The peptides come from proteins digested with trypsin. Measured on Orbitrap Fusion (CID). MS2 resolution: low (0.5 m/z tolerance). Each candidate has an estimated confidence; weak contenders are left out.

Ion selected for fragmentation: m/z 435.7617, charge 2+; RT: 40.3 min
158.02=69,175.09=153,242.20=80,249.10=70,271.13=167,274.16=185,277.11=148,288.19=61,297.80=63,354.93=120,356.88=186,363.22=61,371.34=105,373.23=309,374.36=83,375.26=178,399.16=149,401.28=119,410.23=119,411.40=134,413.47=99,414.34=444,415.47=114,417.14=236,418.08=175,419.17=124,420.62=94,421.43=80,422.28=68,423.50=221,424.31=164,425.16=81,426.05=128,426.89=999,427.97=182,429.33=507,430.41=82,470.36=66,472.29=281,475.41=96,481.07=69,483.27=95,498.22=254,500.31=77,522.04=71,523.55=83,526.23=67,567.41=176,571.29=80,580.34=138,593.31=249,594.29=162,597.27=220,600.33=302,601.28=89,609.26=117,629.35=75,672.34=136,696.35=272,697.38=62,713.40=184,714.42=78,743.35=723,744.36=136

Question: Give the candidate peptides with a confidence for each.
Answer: [+43.0058]-NIQVVVR (highly likely, 90%)

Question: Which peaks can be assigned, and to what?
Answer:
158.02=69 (?),175.09=153 (y1),242.20=80 (?),249.10=70 (?),271.13=167 (b2),274.16=185 (y2),277.11=148 (?),288.19=61 (?),297.80=63 (?),354.93=120 (?),356.88=186 (?),363.22=61 (?),371.34=105 (?),373.23=309 (y3),374.36=83 (y3+i),375.26=178 (?),399.16=149 (b3),401.28=119 (?),410.23=119 (?),411.40=134 (?),413.47=99 (?),414.34=444 (?),415.47=114 (?),417.14=236 (?),418.08=175 (?),419.17=124 (?),420.62=94 (?),421.43=80 (?),422.28=68 (?),423.50=221 (?),424.31=164 (?),425.16=81 (?),426.05=128 (?),426.89=999 (p-H2O²⁺),427.97=182 (?),429.33=507 (?),430.41=82 (?),470.36=66 (?),472.29=281 (y4),475.41=96 (?),481.07=69 (?),483.27=95 (?),498.22=254 (b4),500.31=77 (?),522.04=71 (?),523.55=83 (?),526.23=67 (?),567.41=176 (?),571.29=80 (?),580.34=138 (?),593.31=249 (?),594.29=162 (?),597.27=220 (b5),600.33=302 (y5),601.28=89 (y5+i),609.26=117 (?),629.35=75 (?),672.34=136 (?),696.35=272 (b6),697.38=62 (b6+i),713.40=184 (y6),714.42=78 (y6+i),743.35=723 (?),744.36=136 (?)

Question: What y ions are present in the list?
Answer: y1, y2, y3, y4, y5 and y6.

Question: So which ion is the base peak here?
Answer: That peak, m/z 426.89, is p-H2O²⁺: the whole peptide after loss of water.

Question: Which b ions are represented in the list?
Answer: b2, b3, b4, b5 and b6.